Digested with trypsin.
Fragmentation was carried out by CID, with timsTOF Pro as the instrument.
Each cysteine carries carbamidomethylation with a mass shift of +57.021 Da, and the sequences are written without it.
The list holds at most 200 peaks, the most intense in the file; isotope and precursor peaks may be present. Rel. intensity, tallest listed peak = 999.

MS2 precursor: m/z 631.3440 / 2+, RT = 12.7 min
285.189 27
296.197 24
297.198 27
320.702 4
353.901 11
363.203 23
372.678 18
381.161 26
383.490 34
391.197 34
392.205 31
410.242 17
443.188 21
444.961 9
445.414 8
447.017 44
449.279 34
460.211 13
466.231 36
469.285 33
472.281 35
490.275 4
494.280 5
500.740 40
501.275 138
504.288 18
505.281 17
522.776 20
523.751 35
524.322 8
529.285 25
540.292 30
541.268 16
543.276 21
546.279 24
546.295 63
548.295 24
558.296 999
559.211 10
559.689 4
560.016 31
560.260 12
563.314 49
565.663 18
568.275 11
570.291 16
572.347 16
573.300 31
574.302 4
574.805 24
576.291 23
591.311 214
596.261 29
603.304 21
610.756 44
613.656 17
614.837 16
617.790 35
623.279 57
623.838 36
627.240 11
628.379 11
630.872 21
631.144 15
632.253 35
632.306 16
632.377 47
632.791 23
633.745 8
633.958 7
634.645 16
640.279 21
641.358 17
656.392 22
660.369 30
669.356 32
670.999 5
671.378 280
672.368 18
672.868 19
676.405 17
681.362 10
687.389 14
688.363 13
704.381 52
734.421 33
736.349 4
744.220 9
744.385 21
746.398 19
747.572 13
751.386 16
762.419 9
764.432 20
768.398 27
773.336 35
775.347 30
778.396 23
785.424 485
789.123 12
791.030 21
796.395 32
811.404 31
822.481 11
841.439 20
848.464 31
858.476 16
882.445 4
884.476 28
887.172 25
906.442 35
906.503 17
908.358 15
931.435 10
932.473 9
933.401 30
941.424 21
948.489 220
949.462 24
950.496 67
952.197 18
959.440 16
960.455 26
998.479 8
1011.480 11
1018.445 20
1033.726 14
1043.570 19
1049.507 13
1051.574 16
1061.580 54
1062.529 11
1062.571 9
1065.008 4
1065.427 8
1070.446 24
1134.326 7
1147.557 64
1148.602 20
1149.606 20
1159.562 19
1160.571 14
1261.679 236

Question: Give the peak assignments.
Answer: 296.20 is b3-H2O; 391.20 is internal LYN; 466.23 is y9-NH3++; 501.28 is y5; 522.78 is y10-NH3++; 540.29 is y6-H2O; 541.27 is y6-NH3; 558.30 is y6; 563.31 is a5; 573.30 is b5-H2O; 574.30 is b5-H2O isotope; 574.81 is y11++; 591.31 is b5; 671.38 is y7; 744.39 is b7-NH3; 768.40 is y8-NH3; 785.42 is y8; 841.44 is b8-NH3; 858.48 is b8; 948.49 is y9; 1043.57 is y10-H2O; 1061.58 is y10; 1148.60 is y11; 1149.61 is y11 isotope; 1261.68 is prec

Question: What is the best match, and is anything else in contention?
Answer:
- ISLYNIGPAASR	near certain